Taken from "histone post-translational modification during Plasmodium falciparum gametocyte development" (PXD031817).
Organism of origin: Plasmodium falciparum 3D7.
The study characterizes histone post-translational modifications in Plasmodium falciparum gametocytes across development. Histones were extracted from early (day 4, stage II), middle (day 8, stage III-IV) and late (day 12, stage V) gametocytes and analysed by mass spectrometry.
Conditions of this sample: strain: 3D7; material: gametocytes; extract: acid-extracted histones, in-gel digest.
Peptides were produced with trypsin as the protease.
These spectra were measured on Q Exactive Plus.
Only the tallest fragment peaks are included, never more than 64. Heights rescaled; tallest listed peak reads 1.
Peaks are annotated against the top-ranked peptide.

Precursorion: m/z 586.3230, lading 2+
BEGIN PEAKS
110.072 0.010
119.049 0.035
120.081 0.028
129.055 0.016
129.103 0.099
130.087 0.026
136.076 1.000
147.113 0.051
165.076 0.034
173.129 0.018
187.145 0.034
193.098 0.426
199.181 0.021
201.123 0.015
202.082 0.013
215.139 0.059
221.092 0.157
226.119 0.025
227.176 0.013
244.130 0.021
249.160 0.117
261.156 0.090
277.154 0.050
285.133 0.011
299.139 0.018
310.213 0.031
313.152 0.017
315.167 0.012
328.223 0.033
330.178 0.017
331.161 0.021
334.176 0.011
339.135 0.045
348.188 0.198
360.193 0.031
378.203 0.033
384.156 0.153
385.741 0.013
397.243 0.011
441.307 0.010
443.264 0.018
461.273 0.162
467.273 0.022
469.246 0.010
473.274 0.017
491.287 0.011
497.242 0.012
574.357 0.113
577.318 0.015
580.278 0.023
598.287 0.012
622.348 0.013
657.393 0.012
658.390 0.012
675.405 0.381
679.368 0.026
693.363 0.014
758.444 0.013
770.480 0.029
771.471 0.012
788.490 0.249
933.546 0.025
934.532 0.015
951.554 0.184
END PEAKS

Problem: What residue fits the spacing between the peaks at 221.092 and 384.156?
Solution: Difference 163.064, in line with tyrosine (Y) (residue mass 163.063).

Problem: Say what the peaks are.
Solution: 147.113 (y_1 +K), 261.156 (y_2 +N), 348.188 (y_3 +S), 461.273 (y_4 +L), 574.357 (y_5 +I), 675.405 (y_6 +T), 788.490 (y_7 +L), 951.554 (y_8 +Y), 221.092 (b_2 +GY), 384.156 (b_3 +Y), 497.242 (b_4 +L), 598.287 (b_5 +T), 129.103 (y_1-H2O), 130.087 (y_1-NH3), 244.130 (y_2-NH3), 330.178 (y_3-H2O), 331.161 (y_3-NH3), 443.264 (y_4-H2O), 657.393 (y_6-H2O), 770.480 (y_7-H2O), 385.741 (y_7-H2O^2), 933.546 (y_8-H2O), 934.532 (y_8-NH3), 467.273 (y_8-H2O^2), 580.278 (b_5-H2O), 693.363 (b_6-H2O), 193.098 (a_2), 469.246 (a_4), 577.318 (precursor-H2O^2), 173.129 (LS-CO internal), 187.145 (LT-CO internal), 199.181 (IL-CO internal), 201.123 (LS internal), 202.082 (SN internal), 215.139 (LT internal), 227.176 (IL internal), 249.160 (YL-CO internal), 277.154 (YL internal), 310.213 (LTI-H2O internal), 315.167 (LSN internal), 328.223 (LTI internal), 360.193 (YLT-H2O internal), 378.203 (YLT internal), 441.307 (LTIL internal), 491.287 (YLTI internal), 136.076 (Imm-Y)

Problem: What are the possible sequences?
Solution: GYYLTILSNK [99%]

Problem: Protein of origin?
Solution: Secreted ookinete protein, putative (PF3D7_0513700, A0A5K1K8W5), residues 277 to 286.

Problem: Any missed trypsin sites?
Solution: No missed cleavages.